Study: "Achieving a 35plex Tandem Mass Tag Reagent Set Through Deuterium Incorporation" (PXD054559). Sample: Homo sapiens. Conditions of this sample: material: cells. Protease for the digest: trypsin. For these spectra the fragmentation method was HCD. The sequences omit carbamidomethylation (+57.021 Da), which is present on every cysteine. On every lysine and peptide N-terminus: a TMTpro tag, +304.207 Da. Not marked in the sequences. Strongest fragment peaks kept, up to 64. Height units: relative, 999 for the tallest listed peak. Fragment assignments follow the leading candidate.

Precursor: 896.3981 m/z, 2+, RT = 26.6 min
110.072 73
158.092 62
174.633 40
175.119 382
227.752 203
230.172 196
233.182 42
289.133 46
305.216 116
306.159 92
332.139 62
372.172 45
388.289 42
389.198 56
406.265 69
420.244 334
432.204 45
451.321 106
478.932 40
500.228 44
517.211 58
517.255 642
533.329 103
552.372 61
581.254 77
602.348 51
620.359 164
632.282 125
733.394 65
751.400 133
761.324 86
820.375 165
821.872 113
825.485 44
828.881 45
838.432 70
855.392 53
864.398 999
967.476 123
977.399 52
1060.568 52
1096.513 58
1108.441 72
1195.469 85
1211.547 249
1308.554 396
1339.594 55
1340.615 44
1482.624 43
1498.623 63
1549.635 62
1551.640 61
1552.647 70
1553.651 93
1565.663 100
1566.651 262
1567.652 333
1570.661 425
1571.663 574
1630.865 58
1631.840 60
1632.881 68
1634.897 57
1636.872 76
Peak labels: y1-NH3 = 158.092, y1 = 175.119, y2-NH3 = 289.133, cleaved tag = 305.216, y2 = 306.159, y3-CH4SO = 389.198, b1 = 420.244, y4-CH4SO = 517.255, b2 = 533.329, y4 = 581.254, b3-H2O = 602.348, b3 = 620.359, y5-CH4SO = 632.282, b4-H2O = 733.394, b4 = 751.400, y6-CH4SO = 761.324, b5 = 838.432, precursor-CH4SO++ = 864.398, b6 = 967.476, y8-CH4SO = 977.399, b7 = 1096.513, y9-CH4SO = 1108.441, y10-CH4SO = 1195.469, b8 = 1211.547, y11-CH4SO = 1308.554, b9 = 1339.594
Match: DLSMSEEDQM[Oxidation]MR
Posterior probability: 0.98
Chemical formula: C64[13C]7H119N17[15N]2O28S3; Monoisotopic mass: 1790.7810 Da; Explained intensity: 54%; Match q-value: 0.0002; Protein match: E3 ubiquitin-protein ligase HUWE1 (HUWE1, Q7Z6Z7); Order taken from the database: none